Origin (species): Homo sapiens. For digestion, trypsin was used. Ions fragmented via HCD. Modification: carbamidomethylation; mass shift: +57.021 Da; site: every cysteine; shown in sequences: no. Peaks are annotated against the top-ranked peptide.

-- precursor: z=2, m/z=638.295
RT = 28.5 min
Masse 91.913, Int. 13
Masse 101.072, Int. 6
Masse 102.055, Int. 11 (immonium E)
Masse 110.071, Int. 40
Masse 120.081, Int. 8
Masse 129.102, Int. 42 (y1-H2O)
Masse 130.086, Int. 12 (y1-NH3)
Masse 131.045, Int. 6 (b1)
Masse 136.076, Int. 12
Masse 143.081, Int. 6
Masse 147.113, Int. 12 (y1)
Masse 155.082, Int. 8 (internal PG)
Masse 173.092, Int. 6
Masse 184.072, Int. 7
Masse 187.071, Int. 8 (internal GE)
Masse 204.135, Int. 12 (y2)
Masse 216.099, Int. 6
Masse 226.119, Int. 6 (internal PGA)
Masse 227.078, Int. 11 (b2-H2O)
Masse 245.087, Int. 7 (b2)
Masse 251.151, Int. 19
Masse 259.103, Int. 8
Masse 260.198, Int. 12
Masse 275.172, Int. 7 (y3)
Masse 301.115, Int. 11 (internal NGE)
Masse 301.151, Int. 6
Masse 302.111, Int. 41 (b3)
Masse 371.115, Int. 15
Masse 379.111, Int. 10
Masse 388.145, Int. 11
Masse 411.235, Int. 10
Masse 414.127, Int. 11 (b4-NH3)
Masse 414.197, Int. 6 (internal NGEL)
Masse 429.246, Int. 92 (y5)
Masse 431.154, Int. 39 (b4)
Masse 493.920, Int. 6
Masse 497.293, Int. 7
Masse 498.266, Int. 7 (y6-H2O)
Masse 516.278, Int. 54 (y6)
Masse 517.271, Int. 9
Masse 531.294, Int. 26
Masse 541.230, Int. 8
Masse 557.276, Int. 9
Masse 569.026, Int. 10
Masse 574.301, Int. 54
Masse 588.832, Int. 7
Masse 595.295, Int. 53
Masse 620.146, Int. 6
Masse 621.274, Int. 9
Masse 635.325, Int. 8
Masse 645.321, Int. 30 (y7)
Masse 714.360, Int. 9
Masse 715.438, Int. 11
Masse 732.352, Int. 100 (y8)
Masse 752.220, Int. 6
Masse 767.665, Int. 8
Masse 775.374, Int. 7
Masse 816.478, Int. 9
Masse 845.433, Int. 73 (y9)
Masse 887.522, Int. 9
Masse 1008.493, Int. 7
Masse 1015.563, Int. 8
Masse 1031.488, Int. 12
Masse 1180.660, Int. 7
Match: (carb)-SNGELSESPGAGK
ID confidence: very strong
Modifications: carbamylation on the N-terminus | Elemental formula: C50H82N16O23 | Theoretical neutral mass: 1274.5739 Da | Explained intensity: 55% | Protein match: Nucleosome-remodeling factor subunit BPTF (BPTF, Q12830) | Precursor neutral mass: 1274.575 Da | Order taken from the database: P9-G10